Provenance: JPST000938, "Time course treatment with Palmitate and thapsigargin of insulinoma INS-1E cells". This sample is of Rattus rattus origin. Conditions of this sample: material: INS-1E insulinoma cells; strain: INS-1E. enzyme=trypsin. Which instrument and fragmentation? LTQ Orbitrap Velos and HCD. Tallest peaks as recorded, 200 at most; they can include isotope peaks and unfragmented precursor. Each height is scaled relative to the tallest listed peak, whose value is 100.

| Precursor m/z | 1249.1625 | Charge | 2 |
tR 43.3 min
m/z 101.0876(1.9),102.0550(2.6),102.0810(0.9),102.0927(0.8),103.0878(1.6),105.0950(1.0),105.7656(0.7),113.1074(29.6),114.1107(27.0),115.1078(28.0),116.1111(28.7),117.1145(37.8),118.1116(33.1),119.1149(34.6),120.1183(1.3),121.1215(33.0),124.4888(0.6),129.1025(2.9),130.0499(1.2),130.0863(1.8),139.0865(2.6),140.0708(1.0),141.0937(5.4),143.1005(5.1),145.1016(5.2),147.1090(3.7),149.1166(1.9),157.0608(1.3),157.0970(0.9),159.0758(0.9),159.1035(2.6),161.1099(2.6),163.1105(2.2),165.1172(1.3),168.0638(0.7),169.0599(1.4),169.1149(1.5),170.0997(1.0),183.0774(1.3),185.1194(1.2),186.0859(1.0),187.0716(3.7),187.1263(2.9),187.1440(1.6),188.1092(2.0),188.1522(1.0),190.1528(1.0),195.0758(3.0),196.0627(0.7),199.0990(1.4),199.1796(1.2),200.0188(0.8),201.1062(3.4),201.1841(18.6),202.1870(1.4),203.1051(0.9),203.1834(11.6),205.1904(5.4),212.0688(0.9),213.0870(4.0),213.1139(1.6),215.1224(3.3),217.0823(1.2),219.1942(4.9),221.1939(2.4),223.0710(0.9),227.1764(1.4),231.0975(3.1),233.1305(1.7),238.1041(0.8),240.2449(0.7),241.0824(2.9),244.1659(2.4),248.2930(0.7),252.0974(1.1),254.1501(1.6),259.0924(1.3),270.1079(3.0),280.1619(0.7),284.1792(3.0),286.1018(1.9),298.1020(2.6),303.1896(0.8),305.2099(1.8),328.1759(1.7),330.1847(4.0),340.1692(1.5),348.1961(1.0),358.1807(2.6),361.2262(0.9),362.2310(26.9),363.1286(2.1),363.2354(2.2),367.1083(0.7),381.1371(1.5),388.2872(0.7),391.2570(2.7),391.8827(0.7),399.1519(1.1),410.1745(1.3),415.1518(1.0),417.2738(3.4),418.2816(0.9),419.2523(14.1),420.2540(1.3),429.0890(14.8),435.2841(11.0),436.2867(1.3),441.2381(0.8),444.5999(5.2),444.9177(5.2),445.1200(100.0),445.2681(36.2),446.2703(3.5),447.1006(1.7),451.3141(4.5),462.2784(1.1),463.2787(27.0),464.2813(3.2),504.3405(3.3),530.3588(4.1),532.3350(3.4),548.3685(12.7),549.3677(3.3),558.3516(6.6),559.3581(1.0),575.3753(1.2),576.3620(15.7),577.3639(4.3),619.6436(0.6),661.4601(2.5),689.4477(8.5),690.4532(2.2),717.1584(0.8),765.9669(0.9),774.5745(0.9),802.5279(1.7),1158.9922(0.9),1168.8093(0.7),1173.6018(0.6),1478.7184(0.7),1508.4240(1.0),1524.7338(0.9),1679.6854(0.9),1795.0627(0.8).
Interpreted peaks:
y1 +K[iTRAQ8plex] 451.3141
y2 +P 548.3685
b1 +[iTRAQ8plex]-G 362.2310
b2 +T 463.2787
b3 +I 576.3620
b4 +L 689.4477
b5 +I 802.5279
y2-18 530.3588
b2-18 445.2681
b3-18 558.3516
a2 435.2841
a4 661.4601
Imm-E 102.0550
intact tag 305.2099
reporter 113.1074
reporter 114.1107
reporter 115.1078
reporter 116.1111
reporter 117.1145
reporter 118.1116
reporter 119.1149
reporter 120.1183
reporter 121.1215
b1 isotope 363.2354
a2 isotope 436.2867
b2-18 isotope 446.2703
b2 isotope 464.2813
y2 isotope 549.3677
b3-18 isotope 559.3581
b3 isotope 577.3639
b4 isotope 690.4532
First choice: [iTRAQ8plex]-GTILISSEEGETEANNPK[iTRAQ8plex] (confidence 0.90)
Elemental formula: C92[13C]14H177N27[15N]2O39; Monoisotopic mass: 2496.3169 Da; Mass error: -2.6 ppm; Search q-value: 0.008; Protein: SUMO-activating enzyme subunit 2 (Uba2, B1WC32); Position in protein: 486-503; Neutral mass: 2496.310 Da